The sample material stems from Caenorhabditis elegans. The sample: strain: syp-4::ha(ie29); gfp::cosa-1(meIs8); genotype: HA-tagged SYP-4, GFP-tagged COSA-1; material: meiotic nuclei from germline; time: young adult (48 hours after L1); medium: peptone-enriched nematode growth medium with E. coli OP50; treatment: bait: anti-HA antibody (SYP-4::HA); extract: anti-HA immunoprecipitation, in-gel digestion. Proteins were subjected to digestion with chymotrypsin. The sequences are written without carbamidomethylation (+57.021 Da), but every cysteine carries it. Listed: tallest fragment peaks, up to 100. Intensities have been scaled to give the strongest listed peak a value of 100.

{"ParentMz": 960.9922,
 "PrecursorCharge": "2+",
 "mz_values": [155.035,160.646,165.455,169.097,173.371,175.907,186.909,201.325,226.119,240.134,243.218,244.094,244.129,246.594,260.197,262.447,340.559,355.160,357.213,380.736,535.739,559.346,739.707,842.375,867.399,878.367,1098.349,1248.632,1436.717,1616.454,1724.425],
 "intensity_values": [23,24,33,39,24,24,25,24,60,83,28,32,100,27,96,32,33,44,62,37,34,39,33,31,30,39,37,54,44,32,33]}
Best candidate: DKIQSTTTTQEEVAEKL
How sure: probable
Other possibilities: none found
Formula: C80H137N21O33
Calculated mass: 1919.9688 Da
Bonds covered: 6 of 16
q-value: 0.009
From protein: WD_REPEATS_REGION domain-containing protein (CELE_T02H6.1, A9D0C6)
Measured neutral mass: 1919.970 Da
Residues the ladder does not order: D1-K2, S5-T6, T7-E12, V13-E15, K16-L17
Ion assignments:
- 260.197: y(2) +KL
- 559.346: y(5) +VAE
- 1248.632: y(11)
- 1436.717: y(13) +ST
- 244.129: b(2) +DK
- 357.213: b(3) +I
- 226.119: b(2)-H2O